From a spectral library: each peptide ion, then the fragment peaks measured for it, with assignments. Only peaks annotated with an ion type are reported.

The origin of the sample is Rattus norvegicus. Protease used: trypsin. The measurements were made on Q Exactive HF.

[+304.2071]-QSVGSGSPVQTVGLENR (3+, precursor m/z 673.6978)
117.066	4	internal-GS-CO
145.061	10	internal-GS
169.134	46	internal-PV-CO
175.119	16	y_1
185.092	5	internal-SP
197.128	17	internal-PV
272.135	8	y_2-NH3
289.162	24	y_2
305.215	8	intact tag
325.187	19	internal-PVQ
418.205	11	y_3
426.233	4	internal-PVQT
433.273	30	b_1
502.295	20	b_2-H2O
520.305	50	b_2
531.289	10	y_4
571.283	5	y_5-NH3
588.310	90	y_5
591.379	19	a_3
601.363	19	b_3-H2O
619.374	56	b_3
676.395	48	b_4
687.379	51	y_6
735.434	7	a_5
745.415	10	b_5-H2O
763.428	29	b_5
771.400	4	y_7-NH3
788.426	90	y_7
802.438	15	b_6-H2O
820.449	38	b_6
879.486	27	a_7
889.470	57	b_7-H2O
898.474	22	y_8-H2O
899.461	33	y_8-NH3
907.481	100	b_7
916.485	99	y_8
986.522	7	b_8-H2O
1004.532	5	b_8
1015.554	31	y_9
1075.609	5	a_9
1085.591	6	b_9-H2O
1095.586	10	y_10-NH3
1103.603	20	b_9
1112.606	72	y_10
1256.660	5	y_12
1400.713	4	y_14
Est. probability: 0.99

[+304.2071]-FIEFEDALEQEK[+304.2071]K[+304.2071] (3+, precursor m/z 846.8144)
120.081	44	imm. F
305.214	61	intact tag
424.288	25	a_1
451.320	70	y_1
452.283	91	b_1
565.366	68	b_2
635.387	19	y_5^2
694.409	100	b_3
883.621	43	y_2
970.521	32	b_5
1012.662	29	y_3
1044.081	15	y_12^2
1085.548	99	b_6
1140.723	50	y_4
1156.585	64	b_7
1269.756	27	y_5
1382.848	24	y_6
1398.710	32	b_9
1453.888	63	y_7
1526.769	14	b_10
1568.914	21	y_8
1845.024	29	y_10
1974.058	24	y_11
2088.115	15	b_12
Est. probability: 0.99